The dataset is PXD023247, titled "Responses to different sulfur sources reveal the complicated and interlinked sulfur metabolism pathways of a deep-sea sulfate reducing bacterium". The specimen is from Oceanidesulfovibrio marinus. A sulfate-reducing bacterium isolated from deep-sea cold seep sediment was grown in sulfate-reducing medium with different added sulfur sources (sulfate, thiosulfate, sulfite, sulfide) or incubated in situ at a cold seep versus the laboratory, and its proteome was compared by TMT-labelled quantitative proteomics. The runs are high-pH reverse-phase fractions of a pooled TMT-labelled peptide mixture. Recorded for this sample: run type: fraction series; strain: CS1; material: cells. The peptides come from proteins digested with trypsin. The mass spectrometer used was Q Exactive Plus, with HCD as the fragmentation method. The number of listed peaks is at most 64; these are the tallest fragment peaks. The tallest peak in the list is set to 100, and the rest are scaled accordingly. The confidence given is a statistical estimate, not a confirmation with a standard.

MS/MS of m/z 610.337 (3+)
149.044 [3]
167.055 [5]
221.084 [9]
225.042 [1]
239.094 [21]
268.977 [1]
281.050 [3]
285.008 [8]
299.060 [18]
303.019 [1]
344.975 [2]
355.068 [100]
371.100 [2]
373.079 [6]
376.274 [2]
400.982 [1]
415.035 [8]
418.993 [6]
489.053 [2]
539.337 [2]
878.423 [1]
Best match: [TMT6plex]-EFSPGMVEAIYK[TMT6plex] - 90%
Mods: a TMT 6/10/11-plex tag on the N-terminus and a TMT 6/10/11-plex tag on K12; Theoretical neutral mass: 1827.9847 Da; Intensity explained: 2%; Cleavages seen: 3 of 11; Protein match: Pyruvate:ferredoxin oxidoreductase (nifJ, A0ABX6NC80); Protein positions: 368-379; Measured neutral mass: 1827.989 Da
What each peak is:
149.044 [3] [unassigned]
167.055 [5] [unassigned]
221.084 [9] [unassigned]
225.042 [1] [unassigned]
239.094 [21] [unassigned]
268.977 [1] [unassigned]
281.050 [3] [unassigned]
285.008 [8] [unassigned]
299.060 [18] [unassigned]
303.019 [1] [unassigned]
344.975 [2] [unassigned]
355.068 [100] [unassigned]
371.100 [2] [unassigned]
373.079 [6] [unassigned]
376.274 [2] [y1]
400.982 [1] [unassigned]
415.035 [8] [unassigned]
418.993 [6] [unassigned]
489.053 [2] [unassigned]
539.337 [2] [y2]
878.423 [1] [b6]